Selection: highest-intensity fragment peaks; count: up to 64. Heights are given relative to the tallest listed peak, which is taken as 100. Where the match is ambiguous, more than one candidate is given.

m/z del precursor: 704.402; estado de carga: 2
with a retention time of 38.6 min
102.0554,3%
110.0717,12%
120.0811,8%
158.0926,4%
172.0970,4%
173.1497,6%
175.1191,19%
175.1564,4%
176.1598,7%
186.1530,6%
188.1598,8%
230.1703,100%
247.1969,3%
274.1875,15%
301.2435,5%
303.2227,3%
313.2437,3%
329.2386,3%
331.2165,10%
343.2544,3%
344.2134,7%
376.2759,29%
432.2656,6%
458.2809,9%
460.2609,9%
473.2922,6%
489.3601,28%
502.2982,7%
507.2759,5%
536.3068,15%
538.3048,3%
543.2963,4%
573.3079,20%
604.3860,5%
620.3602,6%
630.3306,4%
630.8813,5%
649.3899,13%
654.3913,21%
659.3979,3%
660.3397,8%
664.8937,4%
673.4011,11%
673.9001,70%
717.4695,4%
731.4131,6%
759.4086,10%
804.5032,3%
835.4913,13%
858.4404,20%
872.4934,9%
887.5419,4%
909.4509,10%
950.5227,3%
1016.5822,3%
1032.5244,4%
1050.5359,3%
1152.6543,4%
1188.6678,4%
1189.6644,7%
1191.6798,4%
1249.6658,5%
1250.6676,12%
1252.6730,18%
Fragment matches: y1 +K[TMT6plex] = 376.2759, y2 +C[Carbamidomethyl] = 536.3068, y3 +L = 649.3899, y5 +SV = 835.4913, y6 +D = 950.5227, b1 +[TMT6plex]-K[Succinyl] = 458.2809, b2 +D = 573.3079, b3 +S = 660.3397, b4 +V = 759.4086, b5 +L = 872.4934, b6 +C[Carbamidomethyl] = 1032.5244, a4 = 731.4131, cleaved tag = 230.1703
Match: [TMT6plex]-K[Succinyl]DSVLC[Carbamidomethyl]K[TMT6plex]
How sure: very likely
Not ruled out: -
Modified residues: a TMT 6/10/11-plex tag on the N-terminus, succinylation on K1, carbamidomethylation on C6 and a TMT 6/10/11-plex tag on K7
Elemental formula: C55[13C]8H108N12[15N]2O19S
Calculated mass: 1406.7845 Da
Intensity explained: 36%
Backbone bonds with an ion: 6 of 6
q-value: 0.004
From protein: Titin (Ttn, A2ASS6)
Residues: 16604-16610
Species: Mus musculus
Order not fixed by the main ion series: none

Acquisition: The origin of the sample is Mus musculus. Digestion was done with trypsin. Spectra from Q Exactive, fragmentation method HCD.